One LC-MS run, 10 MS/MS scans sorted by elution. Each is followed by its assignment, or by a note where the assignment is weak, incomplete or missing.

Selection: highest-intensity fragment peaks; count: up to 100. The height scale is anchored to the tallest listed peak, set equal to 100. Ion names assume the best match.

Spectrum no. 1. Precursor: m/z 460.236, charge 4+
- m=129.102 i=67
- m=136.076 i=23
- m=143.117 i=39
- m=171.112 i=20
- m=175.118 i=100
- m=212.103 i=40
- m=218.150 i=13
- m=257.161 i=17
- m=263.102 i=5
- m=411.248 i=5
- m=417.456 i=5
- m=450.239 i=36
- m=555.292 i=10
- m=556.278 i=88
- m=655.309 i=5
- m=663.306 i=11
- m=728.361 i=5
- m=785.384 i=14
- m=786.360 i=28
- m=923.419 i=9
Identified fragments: 175.118 -> y1+, 556.278 -> y13+++, 212.103 -> internal-PN, 143.117 -> a2+, 786.360 -> y6+, 136.076 -> imm Y, 171.112 -> b2+, 257.161 -> internal-QK, 785.384 -> y12++, 663.306 -> y10-NH3++, 923.419 -> y7+, 728.361 -> y11++, 411.248 -> y3+, 655.309 -> y5+, 417.456 -> y13++++
Call: VAPNIQKYHMEDVHR isolated at M+1
Reliability: almost certain, 99%
Chemical formula: C80H125N25O23S | Bond coverage: 8 of 14 | Protein's organism: Pseudomonas putida

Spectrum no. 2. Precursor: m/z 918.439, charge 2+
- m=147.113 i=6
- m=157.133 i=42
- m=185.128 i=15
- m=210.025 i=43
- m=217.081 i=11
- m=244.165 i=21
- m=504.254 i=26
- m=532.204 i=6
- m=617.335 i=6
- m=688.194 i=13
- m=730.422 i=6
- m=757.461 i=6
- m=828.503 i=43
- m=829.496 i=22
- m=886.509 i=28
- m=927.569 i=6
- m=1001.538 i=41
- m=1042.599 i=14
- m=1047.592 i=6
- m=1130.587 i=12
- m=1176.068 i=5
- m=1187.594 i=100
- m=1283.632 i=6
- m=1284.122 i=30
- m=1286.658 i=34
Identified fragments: 1187.594 -> y12+, 1001.538 -> y10+, 1286.658 -> y13+, 886.509 -> y9+, 504.254 -> y5+, 829.496 -> y8+, 1130.587 -> y11+, 217.081 -> internal-DT, 532.204 -> b5-H2O+, 730.422 -> y7+, 617.335 -> y6+
Call: GFDTEVGEN[+0.9840]GVLLSGGQR
Reliability: almost certain, 99%
Chemical formula: C77H122N22O30 | Bond coverage: 9 of 17 | Protein's organism: Pseudomonas putida

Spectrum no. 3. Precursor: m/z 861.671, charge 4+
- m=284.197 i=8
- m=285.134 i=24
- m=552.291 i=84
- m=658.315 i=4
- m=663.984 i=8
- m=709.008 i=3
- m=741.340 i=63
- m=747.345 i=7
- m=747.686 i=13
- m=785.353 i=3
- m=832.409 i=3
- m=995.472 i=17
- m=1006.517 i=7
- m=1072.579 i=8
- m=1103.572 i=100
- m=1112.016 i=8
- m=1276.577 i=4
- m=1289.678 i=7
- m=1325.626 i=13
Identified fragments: 1103.572 -> y10+, 552.291 -> y10++, 285.134 -> b2+, 995.472 -> b19++, 747.686 -> b21+++ M+1, 663.984 -> b19+++, 1112.016 -> b21-NH3++, 284.197 -> internal-LIG, 747.345 -> b21+++, 1006.517 -> y9+, 1289.678 -> y12+
Call: HFHAPGGN[+0.9840]GVRVDSHLYSGYSVPPNYDSLIGK isolated at M+2
Reliability: about even, 60%

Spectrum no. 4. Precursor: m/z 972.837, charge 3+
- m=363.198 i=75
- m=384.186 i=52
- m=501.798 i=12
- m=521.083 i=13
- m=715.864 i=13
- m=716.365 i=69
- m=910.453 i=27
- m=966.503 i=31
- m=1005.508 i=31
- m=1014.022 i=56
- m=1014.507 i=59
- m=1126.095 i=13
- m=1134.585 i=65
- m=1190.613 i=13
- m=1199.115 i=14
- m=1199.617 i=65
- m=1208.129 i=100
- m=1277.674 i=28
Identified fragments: 1208.129 -> y22++, 363.198 -> y3+, 716.365 -> y12++, 1199.617 -> y22-NH3++, 1134.585 -> y21++, 1014.022 -> y18++, 384.186 -> b5-H2O+, 966.503 -> precursor-H2O+++, 1005.508 -> y18-NH3++, 1199.115 -> y22-H2O++, 1126.095 -> y21-NH3++, 501.798 -> y8++
Call: VSAGSVFGALPLNVGDQADDRRLVDSTR isolated at M+1
Reliability: about even, 60%

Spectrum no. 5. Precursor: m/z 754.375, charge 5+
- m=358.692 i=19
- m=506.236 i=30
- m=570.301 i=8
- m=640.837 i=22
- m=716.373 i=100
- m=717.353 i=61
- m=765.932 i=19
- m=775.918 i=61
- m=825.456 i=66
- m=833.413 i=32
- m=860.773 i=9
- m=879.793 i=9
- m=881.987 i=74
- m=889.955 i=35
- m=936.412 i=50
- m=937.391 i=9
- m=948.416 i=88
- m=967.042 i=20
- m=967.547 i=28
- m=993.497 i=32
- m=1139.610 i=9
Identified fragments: 716.373 -> y6+, 881.987 -> b17-H2O++, 936.412 -> y16++, 506.236 -> y4+, 765.932 -> b15++, 358.692 -> y6++
Call: KIYGGGILSSPKETVYSLSDEPEHQAFDPIEAMR isolated at M+3
Reliability: about even, 60%

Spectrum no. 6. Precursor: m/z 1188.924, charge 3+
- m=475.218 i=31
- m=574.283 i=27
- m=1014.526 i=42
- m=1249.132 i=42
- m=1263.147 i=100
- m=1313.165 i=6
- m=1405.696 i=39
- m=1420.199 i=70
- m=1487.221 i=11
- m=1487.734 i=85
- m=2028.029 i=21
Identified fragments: 1263.147 -> y22++, 1014.526 -> y18++, 1405.696 -> y25++, 475.218 -> b4-H2O+, 574.283 -> b5-H2O+, 2028.029 -> y18+, 1487.221 -> y26++
Call: YVETVYGEVPDWVPLEEN[+0.9840]GVKFEAPVREGQK
Reliability: about even, 60%

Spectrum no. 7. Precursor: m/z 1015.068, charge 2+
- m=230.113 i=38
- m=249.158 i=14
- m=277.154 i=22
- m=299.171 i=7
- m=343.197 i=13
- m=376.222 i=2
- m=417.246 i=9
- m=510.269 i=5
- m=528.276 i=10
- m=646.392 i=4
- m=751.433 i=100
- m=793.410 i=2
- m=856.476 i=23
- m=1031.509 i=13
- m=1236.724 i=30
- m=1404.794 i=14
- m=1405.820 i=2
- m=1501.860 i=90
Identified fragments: 751.433 -> y15++, 1501.860 -> y15+, 230.113 -> b2+, 1236.724 -> y12+, 856.476 -> y8+, 343.197 -> b3+, 528.276 -> b5+, 299.171 -> internal-QLG, 510.269 -> b5-H2O+
Call: TQLGQPPAPGLLPALGELEK
Reliability: more likely than not, 65%
Alternatives: TQLGQPPAPGLLPALADLEK (less likely, 25%)

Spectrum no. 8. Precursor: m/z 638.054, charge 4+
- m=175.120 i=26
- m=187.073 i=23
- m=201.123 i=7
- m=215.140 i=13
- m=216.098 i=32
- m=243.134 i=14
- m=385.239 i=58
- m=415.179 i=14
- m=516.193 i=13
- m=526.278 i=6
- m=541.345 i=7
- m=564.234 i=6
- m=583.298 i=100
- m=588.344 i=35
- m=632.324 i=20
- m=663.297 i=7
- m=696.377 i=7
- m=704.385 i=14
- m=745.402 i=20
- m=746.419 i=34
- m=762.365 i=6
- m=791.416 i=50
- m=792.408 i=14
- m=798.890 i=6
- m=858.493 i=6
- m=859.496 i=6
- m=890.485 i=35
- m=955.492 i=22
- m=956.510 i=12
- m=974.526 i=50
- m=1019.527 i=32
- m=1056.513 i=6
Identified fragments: 583.298 -> y5+, 175.120 -> y1+, 516.193 -> internal-PESSD, 215.140 -> b2+, 526.278 -> y4+, 1056.513 -> y10+
Call: LTLNDSSLQYMPESSDALGFGFR isolated at M+1
Reliability: more likely than not, 70%
Alternatives: LTLN[+0.9840]DSSLQYMPESSDALGFGFR (less likely, 15%)
Protein's organism: Pseudomonas putida

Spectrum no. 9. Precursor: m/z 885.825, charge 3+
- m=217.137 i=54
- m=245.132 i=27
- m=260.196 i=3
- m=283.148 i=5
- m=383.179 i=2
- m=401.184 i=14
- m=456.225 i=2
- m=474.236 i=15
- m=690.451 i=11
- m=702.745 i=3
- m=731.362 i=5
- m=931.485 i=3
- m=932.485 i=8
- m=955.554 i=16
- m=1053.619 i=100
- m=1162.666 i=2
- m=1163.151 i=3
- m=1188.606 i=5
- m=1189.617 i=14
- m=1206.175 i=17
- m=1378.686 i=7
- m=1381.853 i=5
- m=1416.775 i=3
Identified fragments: 1053.619 -> y19++, 217.137 -> a2+, 245.132 -> b2+, 1206.175 -> y22++, 955.554 -> y17++, 401.184 -> b4-H2O+, 1189.617 -> b22-H2O++, 690.451 -> y6+, 1381.853 -> y12+, 260.196 -> y2+, 1162.666 -> y21++
Call: MLSSMPVGEITQPIRIPN[+0.9840]GFIILK
Reliability: highly likely, 85%
Chemical formula: C121H203N29O33S2 | Bond coverage: 7 of 23 | Protein's organism: Pseudomonas putida

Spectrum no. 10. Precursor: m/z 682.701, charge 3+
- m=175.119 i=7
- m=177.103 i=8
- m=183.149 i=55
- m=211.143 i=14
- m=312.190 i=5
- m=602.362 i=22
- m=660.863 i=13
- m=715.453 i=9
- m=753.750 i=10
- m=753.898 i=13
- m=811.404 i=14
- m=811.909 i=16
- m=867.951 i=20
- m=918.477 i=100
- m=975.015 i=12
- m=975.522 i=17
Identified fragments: 918.477 -> y16++, 183.149 -> a2+, 867.951 -> y15++, 975.522 -> y17++ M+1, 811.909 -> y14++ M+1, 211.143 -> b2+, 811.404 -> y14++, 753.898 -> y13++, 660.863 -> y11++, 975.015 -> y17++, 175.119 -> y1+, 312.190 -> b3+
Call: PITIDADATVRDLFELTR
Reliability: highly likely, 90%
Chemical formula: C90H148N24O30 | Bond coverage: 7 of 17 | Protein's organism: Pseudomonas putida | Peptide ends: one end was not made by the enzyme

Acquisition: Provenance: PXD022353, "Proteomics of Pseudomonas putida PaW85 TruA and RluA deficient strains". Sample: Pseudomonas putida KT2440. Recorded for this sample: strain: PaW85 (KT2440 isogenic); material: whole cells; genotype: truA deletion; medium: M9 glucose + casamino acids; time: mid-log phase. Digestion of the proteins employed trypsin. Data were collected on LTQ Orbitrap XL.